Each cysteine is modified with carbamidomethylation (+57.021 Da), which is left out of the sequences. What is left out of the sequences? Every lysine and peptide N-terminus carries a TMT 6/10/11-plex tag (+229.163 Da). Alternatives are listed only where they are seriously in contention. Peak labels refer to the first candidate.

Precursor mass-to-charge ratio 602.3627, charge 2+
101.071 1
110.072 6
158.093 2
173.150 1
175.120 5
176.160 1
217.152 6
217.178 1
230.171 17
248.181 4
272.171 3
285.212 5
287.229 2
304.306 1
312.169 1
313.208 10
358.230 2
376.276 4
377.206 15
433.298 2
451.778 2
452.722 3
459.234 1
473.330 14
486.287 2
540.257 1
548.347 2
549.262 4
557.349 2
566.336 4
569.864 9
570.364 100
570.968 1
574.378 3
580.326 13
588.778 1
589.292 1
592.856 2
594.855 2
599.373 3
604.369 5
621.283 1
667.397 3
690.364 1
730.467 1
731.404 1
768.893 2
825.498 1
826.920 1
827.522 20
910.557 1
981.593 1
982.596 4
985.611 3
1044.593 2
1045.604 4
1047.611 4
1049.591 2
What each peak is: 376.28 is y1 +K, 473.33 is y2 +P, 574.38 is y3 +T, 730.47 is y5 +GV, 827.52 is y6 +P, 377.21 is b1 +M[Oxidation], 731.40 is b5, 557.35 is y3-NH3, 667.40 is b5-CH4SO, 570.36 is precursor-CH4SO++, 230.17 is cleaved tag
Sequence: M[Oxidation]PGVTPK (0.99)
Modified residues: oxidation on M1 | Chemical formula: C48[13C]8H96N10[15N]2O14S | Calculated monoisotopic mass: 1202.7099 Da | Precursor mass error: +0.8 ppm | Matched intensity: 56% | Bond coverage: 5 of 6 | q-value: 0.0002 | Source protein: Peptidylglycine alpha-amidating monooxygenase (Pam, P14925) | Order not fixed by the main ion series: G3-V4

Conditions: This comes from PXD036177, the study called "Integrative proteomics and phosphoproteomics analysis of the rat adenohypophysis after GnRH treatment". The analysed material came from Rattus norvegicus. enzyme=trypsin. Mass spectrometer: Q Exactive HF. Fragmentation method: HCD.